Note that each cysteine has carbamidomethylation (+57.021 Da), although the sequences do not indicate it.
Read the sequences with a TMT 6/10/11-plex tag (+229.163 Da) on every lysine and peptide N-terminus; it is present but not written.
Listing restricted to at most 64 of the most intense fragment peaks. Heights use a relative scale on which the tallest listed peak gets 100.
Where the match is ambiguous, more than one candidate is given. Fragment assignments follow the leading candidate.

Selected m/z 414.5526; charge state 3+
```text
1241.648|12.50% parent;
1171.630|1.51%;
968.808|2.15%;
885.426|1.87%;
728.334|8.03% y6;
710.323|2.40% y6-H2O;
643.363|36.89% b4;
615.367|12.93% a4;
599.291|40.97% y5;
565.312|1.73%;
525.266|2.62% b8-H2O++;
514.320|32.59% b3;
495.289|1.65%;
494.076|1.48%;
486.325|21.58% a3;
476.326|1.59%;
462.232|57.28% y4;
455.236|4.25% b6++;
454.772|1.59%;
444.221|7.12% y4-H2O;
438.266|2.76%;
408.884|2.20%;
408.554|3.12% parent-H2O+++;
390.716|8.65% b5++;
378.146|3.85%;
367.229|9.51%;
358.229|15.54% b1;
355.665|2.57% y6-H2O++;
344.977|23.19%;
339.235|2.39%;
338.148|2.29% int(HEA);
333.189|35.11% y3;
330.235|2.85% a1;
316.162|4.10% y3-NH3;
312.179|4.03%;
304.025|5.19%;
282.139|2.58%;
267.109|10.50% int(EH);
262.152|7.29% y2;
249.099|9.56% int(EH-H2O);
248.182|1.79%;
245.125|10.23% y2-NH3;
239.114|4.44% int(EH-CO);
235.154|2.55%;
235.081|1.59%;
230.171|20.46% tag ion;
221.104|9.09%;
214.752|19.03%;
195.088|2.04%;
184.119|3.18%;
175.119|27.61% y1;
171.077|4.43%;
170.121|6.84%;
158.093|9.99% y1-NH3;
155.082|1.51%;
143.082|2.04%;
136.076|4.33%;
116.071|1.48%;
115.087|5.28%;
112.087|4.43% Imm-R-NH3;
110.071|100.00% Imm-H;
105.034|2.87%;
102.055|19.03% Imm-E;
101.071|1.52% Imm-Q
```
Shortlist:
1) QGVEHEASR (firm)
Modifications: only the fixed ones; Calculated mass: 1240.6363 Da; Precursor error: -0.3 ppm; Matched intensity: 80%; Cleavages seen: 7 of 8; Protein: Ly6/PLAUR domain-containing protein 3 (LYPD3, O95274); Location: 282-290; Stretches of unproven order: G2-V3

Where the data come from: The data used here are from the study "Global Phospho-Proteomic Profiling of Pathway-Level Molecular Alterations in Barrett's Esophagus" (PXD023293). Sampled organism(s): Homo sapiens. Conditions of this sample: material: esophageal biopsy; multiplexed: Barrett's esophagus, paired adjacent normal and non-Barrett's control biopsies. Proteolysis was carried out with trypsin. Measured on Q Exactive HF-X. Fragments with a clear isotope pattern were recalculated as singly charged ions.